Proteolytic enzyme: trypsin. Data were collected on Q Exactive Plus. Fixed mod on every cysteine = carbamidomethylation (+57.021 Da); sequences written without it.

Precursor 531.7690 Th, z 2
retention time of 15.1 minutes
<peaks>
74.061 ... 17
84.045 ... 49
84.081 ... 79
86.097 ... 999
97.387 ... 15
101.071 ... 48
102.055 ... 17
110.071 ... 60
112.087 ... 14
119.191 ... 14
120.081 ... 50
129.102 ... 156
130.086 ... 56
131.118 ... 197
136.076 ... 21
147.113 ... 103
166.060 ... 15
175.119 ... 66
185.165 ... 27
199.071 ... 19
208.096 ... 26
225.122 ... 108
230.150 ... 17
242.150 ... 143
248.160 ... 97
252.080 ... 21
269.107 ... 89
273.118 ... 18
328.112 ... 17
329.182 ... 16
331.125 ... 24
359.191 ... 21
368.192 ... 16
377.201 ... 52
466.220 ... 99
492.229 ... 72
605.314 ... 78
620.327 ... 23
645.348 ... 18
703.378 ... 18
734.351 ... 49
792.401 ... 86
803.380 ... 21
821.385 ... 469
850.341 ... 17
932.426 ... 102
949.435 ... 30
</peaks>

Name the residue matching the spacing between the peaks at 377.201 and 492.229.
For a gap of 115.028, the match is aspartate (D), with residue mass 115.027.

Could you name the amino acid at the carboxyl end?
K = lysine.

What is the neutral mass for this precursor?
1061.523 Da, from (m/z − 1.00728) × 2.

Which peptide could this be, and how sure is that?
IQSELDETK
Confidence in the match: confident

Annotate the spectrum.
[(86.097, "immonium L/I"), (821.385, "y(7)"), (129.102, "y(1)-H2O"), (242.150, "b(2)"), (225.122, "b(2)-NH3"), (147.113, "y(1)"), (932.426, "y(8)-NH3"), (466.220, "y(8)-H2O++"), (248.160, "y(2)"), (84.081, "immonium K-NH3"), (605.314, "y(5)"), (492.229, "y(4)"), (130.086, "y(1)-NH3"), (377.201, "y(3)"), (84.045, "immonium E-H2O"), (734.351, "y(6)"), (101.071, "immonium Q"), (949.435, "y(8)"), (359.191, "y(3)-H2O"), (803.380, "y(7)-H2O"), (102.055, "immonium E"), (74.061, "immonium T"), (230.150, "y(2)-H2O"), (329.182, "b(3)")]

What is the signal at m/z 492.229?
The ion observed at m/z 492.229 is y(4). It represents the last 4 residues (DETK), charge 1+.

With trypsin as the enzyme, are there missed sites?
None.

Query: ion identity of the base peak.
That peak, m/z 86.097, is immonium L/I: the immonium ion of leucine or isoleucine.

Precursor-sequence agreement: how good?
The expected m/z is 531.7693, making the error -0.6 ppm.